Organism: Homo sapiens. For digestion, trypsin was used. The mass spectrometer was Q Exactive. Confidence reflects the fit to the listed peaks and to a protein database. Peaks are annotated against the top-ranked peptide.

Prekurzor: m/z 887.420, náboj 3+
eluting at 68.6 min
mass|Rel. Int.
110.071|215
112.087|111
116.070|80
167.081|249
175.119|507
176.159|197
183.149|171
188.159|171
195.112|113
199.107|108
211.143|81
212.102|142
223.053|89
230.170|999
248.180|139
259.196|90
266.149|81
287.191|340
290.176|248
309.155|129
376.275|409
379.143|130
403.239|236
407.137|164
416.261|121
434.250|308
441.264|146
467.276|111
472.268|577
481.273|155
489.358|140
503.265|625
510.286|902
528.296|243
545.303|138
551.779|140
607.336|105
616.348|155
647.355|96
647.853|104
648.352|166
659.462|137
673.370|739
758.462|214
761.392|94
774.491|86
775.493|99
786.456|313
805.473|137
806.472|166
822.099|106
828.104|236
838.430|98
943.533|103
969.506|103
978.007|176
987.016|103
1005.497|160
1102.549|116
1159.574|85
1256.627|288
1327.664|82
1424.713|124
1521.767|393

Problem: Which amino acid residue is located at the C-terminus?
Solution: Residue: arginine (R).

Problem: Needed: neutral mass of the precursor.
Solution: 2659.238 Da. Working: subtract the proton mass 1.00728 from the m/z, then multiply by 3.

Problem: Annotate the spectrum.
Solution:
mz,ion
175.119,y1 +R
416.261,y3 +QL
545.303,y4 +E
1005.497,y8
1102.549,y9 +P
551.779,y9²⁺
1159.574,y10 +G
1256.627,y11 +P
1327.664,y12 +A
1424.713,y13 +P
1521.767,y14 +P
761.392,y14²⁺
287.191,b1 +[TMT6plex]-G
441.264,b3 +PG
978.007,y18-H3PO4²⁺
510.286,b4-H3PO4
607.336,b5-H3PO4
259.196,a1
266.149,int. PPA
112.087,immonium R-NH3
230.170,intact tag

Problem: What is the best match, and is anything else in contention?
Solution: [TMT6plex]-GPGS[Phospho]PPRT[Phospho]PPAPGPPSFEEQLR
Reliability: very strong, 99%